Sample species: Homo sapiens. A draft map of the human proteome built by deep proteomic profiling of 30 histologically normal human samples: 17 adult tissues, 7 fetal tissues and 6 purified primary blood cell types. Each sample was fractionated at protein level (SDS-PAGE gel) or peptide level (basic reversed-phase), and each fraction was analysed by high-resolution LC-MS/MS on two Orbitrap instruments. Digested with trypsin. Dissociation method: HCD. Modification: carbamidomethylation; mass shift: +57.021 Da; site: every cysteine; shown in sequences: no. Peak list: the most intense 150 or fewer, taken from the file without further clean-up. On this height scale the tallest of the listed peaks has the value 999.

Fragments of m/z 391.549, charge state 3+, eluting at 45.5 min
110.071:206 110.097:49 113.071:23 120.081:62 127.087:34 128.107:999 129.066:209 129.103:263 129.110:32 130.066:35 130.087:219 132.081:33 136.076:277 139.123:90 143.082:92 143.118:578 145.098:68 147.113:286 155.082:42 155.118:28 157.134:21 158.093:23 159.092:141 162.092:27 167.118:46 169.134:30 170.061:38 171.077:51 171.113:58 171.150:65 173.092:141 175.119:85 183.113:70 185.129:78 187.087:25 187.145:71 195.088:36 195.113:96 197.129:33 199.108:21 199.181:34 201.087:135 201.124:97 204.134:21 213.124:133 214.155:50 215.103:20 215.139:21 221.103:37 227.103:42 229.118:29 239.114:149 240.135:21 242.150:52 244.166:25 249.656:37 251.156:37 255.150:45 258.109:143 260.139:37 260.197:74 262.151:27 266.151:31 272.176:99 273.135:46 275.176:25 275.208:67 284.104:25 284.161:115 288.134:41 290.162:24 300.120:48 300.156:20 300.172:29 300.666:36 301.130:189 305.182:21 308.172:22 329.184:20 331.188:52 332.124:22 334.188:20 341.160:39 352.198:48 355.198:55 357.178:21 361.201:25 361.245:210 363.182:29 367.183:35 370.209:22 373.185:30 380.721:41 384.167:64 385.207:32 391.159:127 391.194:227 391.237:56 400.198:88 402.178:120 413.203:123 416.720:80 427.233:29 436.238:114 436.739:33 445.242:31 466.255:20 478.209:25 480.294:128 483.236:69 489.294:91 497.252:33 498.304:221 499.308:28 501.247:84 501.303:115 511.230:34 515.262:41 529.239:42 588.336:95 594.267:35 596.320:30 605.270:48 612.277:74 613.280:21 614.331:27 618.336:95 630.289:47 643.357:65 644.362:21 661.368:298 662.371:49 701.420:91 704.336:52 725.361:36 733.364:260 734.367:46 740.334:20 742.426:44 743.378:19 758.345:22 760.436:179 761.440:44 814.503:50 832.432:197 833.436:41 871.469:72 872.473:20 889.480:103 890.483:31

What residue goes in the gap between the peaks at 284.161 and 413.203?
Gap of 129.042 observed, consistent with residue mass 129.043 for glutamate (E).

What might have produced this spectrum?
(+42.01)-LGAEVYHTLK (confidence 0.99)

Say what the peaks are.
| m/z | ion |
|---|---|
| 110.071 | imm H |
| 128.107 | a1 |
| 129.066 | int. GA |
| 129.103 | y1-H2O |
| 129.110 | a1 13C |
| 130.087 | y1-NH3 |
| 136.076 | imm Y |
| 147.113 | y1 |
| 173.092 | int. AE-CO |
| 185.129 | a2 |
| 187.145 | int. TL-CO |
| 195.113 | b2-H2O |
| 197.129 | int. TL-H2O |
| 201.087 | int. AE |
| 201.124 | int. EV-CO |
| 213.124 | b2 |
| 215.139 | int. TL |
| 221.103 | int. HT-H2O |
| 229.118 | int. EV |
| 239.114 | int. HT |
| 249.656 | y4++ |
| 258.109 | int. GAE |
| 260.197 | y2 |
| 266.151 | b3-H2O |
| 273.135 | int. YH-CO |
| 284.161 | b3 |
| 300.156 | int. AEV |
| 301.130 | int. YH |
| 331.188 | y5++ |
| 334.188 | int. HTL-H2O |
| 352.198 | int. HTL |
| 357.178 | int. GAEV |
| 361.245 | y3 |
| 380.721 | y6++ |
| 384.167 | int. YHT-H2O |
| 385.207 | a4 |
| 400.198 | int. VYH |
| 402.178 | int. YHT |
| 413.203 | b4 |
| 436.238 | y7-H2O++ |
| 436.739 | y7-H2O++ 13C |
| 445.242 | y7++ |
| 480.294 | y4-H2O |
| 498.304 | y4 |
| 499.308 | y4 13C |
| 501.247 | int. VYHT |
| 515.262 | int. YHTL |
| 529.239 | int. EVYH |
| 643.357 | y5-H2O |
| 644.362 | y5-H2O 13C |
| 661.368 | y5 |
| 662.371 | y5 13C |
| 742.426 | y6-H2O |
| 760.436 | y6 |
| 761.440 | y6 13C |
| 871.469 | y7-H2O |
| 872.473 | y7-H2O 13C |
| 889.480 | y7 |
| 890.483 | y7 13C |

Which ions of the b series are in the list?
b2, b3 and b4.

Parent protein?
Gamma-enolase (ENO2, P09104), residues 184 to 193.